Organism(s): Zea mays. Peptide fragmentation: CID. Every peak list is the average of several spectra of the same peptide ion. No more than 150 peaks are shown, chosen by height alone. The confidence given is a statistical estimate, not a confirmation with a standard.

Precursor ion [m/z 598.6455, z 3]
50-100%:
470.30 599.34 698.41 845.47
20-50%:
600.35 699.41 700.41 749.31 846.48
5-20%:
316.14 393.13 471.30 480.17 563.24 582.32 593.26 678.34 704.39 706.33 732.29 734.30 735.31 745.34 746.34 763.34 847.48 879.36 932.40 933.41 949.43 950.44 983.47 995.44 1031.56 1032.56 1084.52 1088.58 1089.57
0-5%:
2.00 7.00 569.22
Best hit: SIDYNLGWFVEPVVR (very strong)
Calculated monoisotopic mass: 1792.9148 Da
Intensity explained: 68%
Peak assignments:
b3 316.14
int DYN 393.13
y4 470.30
y4 13C 471.30
y5-NH3 582.32
b5 593.26
a6 678.34
y6 698.41
y6 13C 699.41
y6 13C2 700.41
b6 706.33
b7-H2O 745.34
b7-NH3 746.34
b7 763.34
y7 845.47
y7 13C 846.48
y7 13C2 847.48
b8-NH3 932.40
b8-NH3 13C 933.41
b8 949.43
b8 13C 950.44
y8 1031.56
y9 1088.58
y9 13C 1089.57